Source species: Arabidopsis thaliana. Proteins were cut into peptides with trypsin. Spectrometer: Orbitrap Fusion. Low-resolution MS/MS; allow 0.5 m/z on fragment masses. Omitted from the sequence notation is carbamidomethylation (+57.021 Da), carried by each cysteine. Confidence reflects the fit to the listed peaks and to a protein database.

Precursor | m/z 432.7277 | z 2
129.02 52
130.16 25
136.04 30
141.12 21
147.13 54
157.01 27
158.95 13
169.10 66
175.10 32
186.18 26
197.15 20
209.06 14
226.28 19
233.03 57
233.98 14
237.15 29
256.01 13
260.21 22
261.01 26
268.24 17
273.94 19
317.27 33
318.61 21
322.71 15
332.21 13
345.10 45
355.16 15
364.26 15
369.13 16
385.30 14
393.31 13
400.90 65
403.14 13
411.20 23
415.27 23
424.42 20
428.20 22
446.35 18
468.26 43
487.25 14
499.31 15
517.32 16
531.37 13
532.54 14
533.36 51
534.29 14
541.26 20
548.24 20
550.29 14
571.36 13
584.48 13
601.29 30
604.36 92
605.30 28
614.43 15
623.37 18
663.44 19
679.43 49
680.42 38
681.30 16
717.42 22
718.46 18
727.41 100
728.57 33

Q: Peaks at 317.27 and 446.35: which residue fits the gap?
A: The difference is 129.08, which corresponds to glutamate (E), residue mass 129.04.

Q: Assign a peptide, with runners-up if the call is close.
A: M(+15.99)LASEGIK, 99%

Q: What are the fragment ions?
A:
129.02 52 unassigned
130.16 25 unassigned
136.04 30 unassigned
141.12 21 unassigned
147.13 54 y1
157.01 27 unassigned
158.95 13 unassigned
169.10 66 unassigned
175.10 32 unassigned
186.18 26 unassigned
197.15 20 unassigned
209.06 14 unassigned
226.28 19 unassigned
233.03 57 a2
233.98 14 unassigned
237.15 29 unassigned
256.01 13 unassigned
260.21 22 y2
261.01 26 b2
268.24 17 unassigned
273.94 19 unassigned
317.27 33 y3
318.61 21 unassigned
322.71 15 unassigned
332.21 13 b3
345.10 45 unassigned
355.16 15 unassigned
364.26 15 unassigned
369.13 16 unassigned
385.30 14 unassigned
393.31 13 unassigned
400.90 65 unassigned
403.14 13 unassigned
411.20 23 unassigned
415.27 23 unassigned
424.42 20 unassigned
428.20 22 unassigned
446.35 18 y4
468.26 43 unassigned
487.25 14 unassigned
499.31 15 unassigned
517.32 16 unassigned
531.37 13 unassigned
532.54 14 unassigned
533.36 51 y5
534.29 14 y5 iso1
541.26 20 unassigned
548.24 20 b5
550.29 14 unassigned
571.36 13 unassigned
584.48 13 unassigned
601.29 30 unassigned
604.36 92 y6
605.30 28 unassigned
614.43 15 unassigned
623.37 18 unassigned
663.44 19 unassigned
679.43 49 unassigned
680.42 38 unassigned
681.30 16 unassigned
717.42 22 y7
718.46 18 unassigned
727.41 100 unassigned
728.57 33 unassigned

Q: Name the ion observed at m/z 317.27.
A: m/z: 317.27 | Ion: y3 | Description: the last 3 residues (GIK), charge 1+

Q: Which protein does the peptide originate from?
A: Valine--tRNA ligase, chloroplastic/mitochondrial 2 (EMB2247, F4KE63), residues 160 to 167 (other genes whose proteins hold it: 3).

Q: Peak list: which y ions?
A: y1, y2, y3, y4, y5, y6 and y7.